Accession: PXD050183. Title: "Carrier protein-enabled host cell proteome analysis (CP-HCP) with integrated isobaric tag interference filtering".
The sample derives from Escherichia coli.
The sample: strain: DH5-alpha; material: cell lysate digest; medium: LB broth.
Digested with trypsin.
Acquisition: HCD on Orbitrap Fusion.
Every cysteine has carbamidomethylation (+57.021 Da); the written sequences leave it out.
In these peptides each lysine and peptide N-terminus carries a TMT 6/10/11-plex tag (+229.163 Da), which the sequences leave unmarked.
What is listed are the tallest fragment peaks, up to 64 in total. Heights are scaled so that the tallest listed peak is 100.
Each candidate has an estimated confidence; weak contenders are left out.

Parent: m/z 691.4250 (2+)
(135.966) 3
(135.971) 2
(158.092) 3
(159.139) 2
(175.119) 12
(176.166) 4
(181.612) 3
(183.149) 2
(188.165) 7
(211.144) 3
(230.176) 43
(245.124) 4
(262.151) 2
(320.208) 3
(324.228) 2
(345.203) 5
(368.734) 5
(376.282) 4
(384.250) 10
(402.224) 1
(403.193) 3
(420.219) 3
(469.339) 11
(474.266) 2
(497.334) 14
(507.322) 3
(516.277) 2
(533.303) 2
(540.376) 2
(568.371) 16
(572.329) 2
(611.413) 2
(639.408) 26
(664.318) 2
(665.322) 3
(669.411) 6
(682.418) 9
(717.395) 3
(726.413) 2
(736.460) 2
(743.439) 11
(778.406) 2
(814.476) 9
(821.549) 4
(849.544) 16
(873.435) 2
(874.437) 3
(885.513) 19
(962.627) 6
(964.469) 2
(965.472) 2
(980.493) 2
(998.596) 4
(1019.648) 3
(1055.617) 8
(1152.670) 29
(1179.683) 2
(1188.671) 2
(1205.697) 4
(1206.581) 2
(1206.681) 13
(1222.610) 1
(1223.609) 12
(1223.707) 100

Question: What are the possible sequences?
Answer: {"PGIAAPIIGTSR": 0.99}

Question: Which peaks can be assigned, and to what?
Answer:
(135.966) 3 ?
(135.971) 2 ?
(158.092) 3 y1-NH3
(159.139) 2 ?
(175.119) 12 y1
(176.166) 4 ?
(181.612) 3 ?
(183.149) 2 int. PI-CO
(188.165) 7 ?
(211.144) 3 int. PI
(230.176) 43 ?
(245.124) 4 y2-NH3
(262.151) 2 y2
(320.208) 3 ?
(324.228) 2 int. PII
(345.203) 5 ?
(368.734) 5 ?
(376.282) 4 ?
(384.250) 10 ?
(402.224) 1 ?
(403.193) 3 y4-NH3
(420.219) 3 y4
(469.339) 11 ?
(474.266) 2 ?
(497.334) 14 b3
(507.322) 3 ?
(516.277) 2 y5-NH3
(533.303) 2 y5
(540.376) 2 ?
(568.371) 16 b4
(572.329) 2 ?
(611.413) 2 ?
(639.408) 26 b5
(664.318) 2 ?
(665.322) 3 ?
(669.411) 6 ?
(682.418) 9 prec-H2O++
(717.395) 3 ?
(726.413) 2 y7-NH3
(736.460) 2 b6
(743.439) 11 y7
(778.406) 2 ?
(814.476) 9 y8
(821.549) 4 a7
(849.544) 16 b7
(873.435) 2 ?
(874.437) 3 ?
(885.513) 19 y9
(962.627) 6 b8
(964.469) 2 ?
(965.472) 2 ?
(980.493) 2 ?
(998.596) 4 y10
(1019.648) 3 b9
(1055.617) 8 y11
(1152.670) 29 ?
(1179.683) 2 ?
(1188.671) 2 ?
(1205.697) 4 ?
(1206.581) 2 ?
(1206.681) 13 ?
(1222.610) 1 ?
(1223.609) 12 ?
(1223.707) 100 ?

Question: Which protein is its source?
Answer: 1-deoxyxylulose-5-phosphate synthase YajO (yajO, P77735), residues 277 to 288.

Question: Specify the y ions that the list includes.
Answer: y1, y2, y4, y5, y7, y8, y9, y10 and y11.

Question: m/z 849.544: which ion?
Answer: For m/z 849.544, the assignment is b7: the first 7 residues (PGIAAPI), charge 1+.